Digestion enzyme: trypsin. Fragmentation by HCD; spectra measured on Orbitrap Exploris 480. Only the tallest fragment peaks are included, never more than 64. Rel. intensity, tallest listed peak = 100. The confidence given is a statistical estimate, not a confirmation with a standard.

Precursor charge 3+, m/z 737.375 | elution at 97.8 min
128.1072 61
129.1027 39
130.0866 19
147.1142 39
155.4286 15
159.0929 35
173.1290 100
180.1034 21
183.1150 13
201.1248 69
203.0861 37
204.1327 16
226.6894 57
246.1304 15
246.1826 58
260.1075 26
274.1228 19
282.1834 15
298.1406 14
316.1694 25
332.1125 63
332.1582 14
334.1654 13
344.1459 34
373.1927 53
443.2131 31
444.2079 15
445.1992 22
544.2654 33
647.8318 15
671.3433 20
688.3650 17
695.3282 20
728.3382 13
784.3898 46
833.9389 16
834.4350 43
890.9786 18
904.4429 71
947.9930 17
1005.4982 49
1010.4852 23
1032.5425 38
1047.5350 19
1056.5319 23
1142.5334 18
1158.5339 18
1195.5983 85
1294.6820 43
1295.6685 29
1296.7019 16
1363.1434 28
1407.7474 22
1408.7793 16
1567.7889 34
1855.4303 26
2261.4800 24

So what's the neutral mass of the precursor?
With 1.00728 as the proton mass, (m/z − 1.00728) × 3 = 2209.103 Da.

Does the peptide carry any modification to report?
Yes, this peptide carries carbamidomethylation on C7.

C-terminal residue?
Lysine, written K.

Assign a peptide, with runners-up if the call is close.
VTDDLVC(cam)LVYKTDQAQDVK - confident

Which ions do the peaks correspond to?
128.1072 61 ?
129.1027 39 y1-H2O
130.0866 19 y1-NH3
147.1142 39 y1
155.4286 15 ?
159.0929 35 ?
173.1290 100 a2
180.1034 21 ?
183.1150 13 b2-H2O
201.1248 69 b2
203.0861 37 ?
204.1327 16 ?
226.6894 57 ?
246.1304 15 int(C(cam)L-CO)
246.1826 58 y2
260.1075 26 int(VC(cam))
274.1228 19 int(C(cam)L)
282.1834 15 ?
298.1406 14 b3-H2O
316.1694 25 ?
332.1125 63 int(TDD)
332.1582 14 ?
334.1654 13 ?
344.1459 34 int(DDL)
373.1927 53 int(LVC(cam))
443.2131 31 int(DDLV)
444.2079 15 y8-NH3²⁺
445.1992 22 int(TDDL)
544.2654 33 b5
647.8318 15 y11²⁺
671.3433 20 y6-NH3
688.3650 17 y6
695.3282 20 ?
728.3382 13 ?
784.3898 46 y13²⁺
833.9389 16 y14²⁺
834.4350 43 ?
890.9786 18 ?
904.4429 71 y8
947.9930 17 y16²⁺
1005.4982 49 y17²⁺
1010.4852 23 ?
1032.5425 38 y9
1047.5350 19 ?
1056.5319 23 ?
1142.5334 18 ?
1158.5339 18 ?
1195.5983 85 y10
1294.6820 43 y11
1295.6685 29 ?
1296.7019 16 ?
1363.1434 28 ?
1407.7474 22 y12
1408.7793 16 ?
1567.7889 34 y13
1855.4303 26 ?
2261.4800 24 ?